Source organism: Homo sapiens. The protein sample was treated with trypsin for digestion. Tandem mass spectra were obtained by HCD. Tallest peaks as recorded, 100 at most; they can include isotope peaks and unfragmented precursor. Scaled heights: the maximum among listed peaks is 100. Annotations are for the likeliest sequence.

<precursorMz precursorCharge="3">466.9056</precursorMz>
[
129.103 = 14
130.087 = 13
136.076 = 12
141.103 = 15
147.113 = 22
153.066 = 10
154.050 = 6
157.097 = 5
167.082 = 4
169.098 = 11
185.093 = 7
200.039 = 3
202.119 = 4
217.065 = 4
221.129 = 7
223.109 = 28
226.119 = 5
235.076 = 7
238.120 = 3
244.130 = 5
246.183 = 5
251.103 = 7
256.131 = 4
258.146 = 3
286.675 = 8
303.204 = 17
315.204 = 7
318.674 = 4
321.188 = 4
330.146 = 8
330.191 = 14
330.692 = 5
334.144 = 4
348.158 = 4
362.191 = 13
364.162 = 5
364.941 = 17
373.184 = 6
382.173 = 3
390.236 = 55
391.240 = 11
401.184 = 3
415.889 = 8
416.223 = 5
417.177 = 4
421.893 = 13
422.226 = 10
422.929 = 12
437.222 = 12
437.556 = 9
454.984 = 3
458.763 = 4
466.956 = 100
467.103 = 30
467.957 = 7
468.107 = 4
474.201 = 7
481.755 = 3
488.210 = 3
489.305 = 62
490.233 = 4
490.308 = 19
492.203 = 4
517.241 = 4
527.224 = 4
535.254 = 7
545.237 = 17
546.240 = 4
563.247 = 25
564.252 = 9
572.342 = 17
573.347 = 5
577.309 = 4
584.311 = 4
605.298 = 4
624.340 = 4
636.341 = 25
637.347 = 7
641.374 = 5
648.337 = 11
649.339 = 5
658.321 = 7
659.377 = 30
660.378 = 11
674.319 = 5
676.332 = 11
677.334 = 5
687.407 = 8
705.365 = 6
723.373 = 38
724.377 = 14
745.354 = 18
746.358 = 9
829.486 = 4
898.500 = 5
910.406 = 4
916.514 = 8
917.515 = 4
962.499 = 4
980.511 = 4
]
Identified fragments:
m/z 129.103: y1-H2O
m/z 130.087: y1-NH3
m/z 136.076: Y immonium
m/z 141.103: a2
m/z 147.113: y1
m/z 157.097: internal GV
m/z 167.082: internal PS-H2O
m/z 169.098: b2
m/z 185.093: internal PS
m/z 217.065: internal SM(+15.99)-H2O
m/z 223.109: internal SY-CO
m/z 226.119: internal VSG-H2O
m/z 235.076: internal SM(+15.99)
m/z 238.120: b3-H2O
m/z 244.130: internal VSG
m/z 246.183: y2
m/z 251.103: internal SY
m/z 256.131: b3
m/z 258.146: internal SGL
m/z 286.675: y6-CH4SO++
m/z 303.204: y3
m/z 318.674: y6++
m/z 330.146: internal PSY-H2O
m/z 330.191: y7-CH4SO++
m/z 330.692: y7-CH4SO++ M+1
m/z 334.144: internal SM(+15.99)V
m/z 348.158: internal PSY
m/z 362.191: y7++
m/z 390.236: y4
m/z 391.240: y4 M+1
m/z 401.184: b4-H2O
m/z 481.755: y10-H2O++
m/z 489.305: y5
m/z 490.308: y5 M+1
m/z 535.254: a6
m/z 545.237: b6-H2O
m/z 546.240: b6-H2O M+1
m/z 563.247: b6
m/z 564.252: b6 M+1
m/z 572.342: y6-CH4SO
m/z 573.347: y6-CH4SO M+1
m/z 605.298: internal PSYSGL
m/z 636.341: y6
m/z 637.347: y6 M+1
m/z 648.337: a7
m/z 649.339: a7 M+1
m/z 658.321: b7-H2O
m/z 659.377: y7-CH4SO
m/z 660.378: y7-CH4SO M+1
m/z 676.332: b7
m/z 677.334: b7 M+1
m/z 705.365: y7-H2O
m/z 723.373: y7
m/z 724.377: y7 M+1
m/z 745.354: b8-H2O
m/z 746.358: b8-H2O M+1
m/z 829.486: y9-CH4SO
m/z 910.406: b9
m/z 916.514: y10-CH4SO
m/z 917.515: y10-CH4SO M+1
m/z 962.499: y10-H2O
m/z 980.511: y10
Proposed peptide: APSYSGLSM(+15.99)VSGVK
Estimated probability: 0.99
Monoisotopic mass: 1397.6861 Da | Protein: Spastin (SPAST, Q9UBP0) | Species: Homo sapiens | Precursor neutral mass: 1397.695 Da | Order not shown by the fragments: A1-P2, S5-G6